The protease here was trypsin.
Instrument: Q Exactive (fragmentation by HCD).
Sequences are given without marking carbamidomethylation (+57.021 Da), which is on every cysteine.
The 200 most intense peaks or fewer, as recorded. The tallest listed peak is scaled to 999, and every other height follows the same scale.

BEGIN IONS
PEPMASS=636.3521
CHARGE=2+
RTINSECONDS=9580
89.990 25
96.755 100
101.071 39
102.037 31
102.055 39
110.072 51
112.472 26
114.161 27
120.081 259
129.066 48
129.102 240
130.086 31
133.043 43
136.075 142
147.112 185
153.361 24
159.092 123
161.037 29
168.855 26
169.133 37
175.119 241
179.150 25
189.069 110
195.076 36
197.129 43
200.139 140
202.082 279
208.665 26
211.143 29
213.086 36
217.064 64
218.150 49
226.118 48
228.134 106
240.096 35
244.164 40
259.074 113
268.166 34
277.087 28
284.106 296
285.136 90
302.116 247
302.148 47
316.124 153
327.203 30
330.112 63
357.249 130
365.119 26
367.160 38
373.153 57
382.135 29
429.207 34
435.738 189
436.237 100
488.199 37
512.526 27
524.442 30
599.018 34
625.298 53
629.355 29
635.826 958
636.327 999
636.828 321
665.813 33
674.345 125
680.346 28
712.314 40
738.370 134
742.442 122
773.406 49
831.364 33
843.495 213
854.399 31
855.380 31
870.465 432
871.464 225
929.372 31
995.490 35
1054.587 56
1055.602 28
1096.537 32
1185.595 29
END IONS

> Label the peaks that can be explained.
147.11 → y1
357.25 → y3
629.36 → y6
742.44 → y7
843.50 → y8
202.08 → b2
316.12 → b3
429.21 → b4
129.10 → y1-H2O
130.09 → y1-NH3

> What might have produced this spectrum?
SNNLTLSANPLK - firm

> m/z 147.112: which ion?
m/z 147.112 = y1; the last residue (K), charge 1+.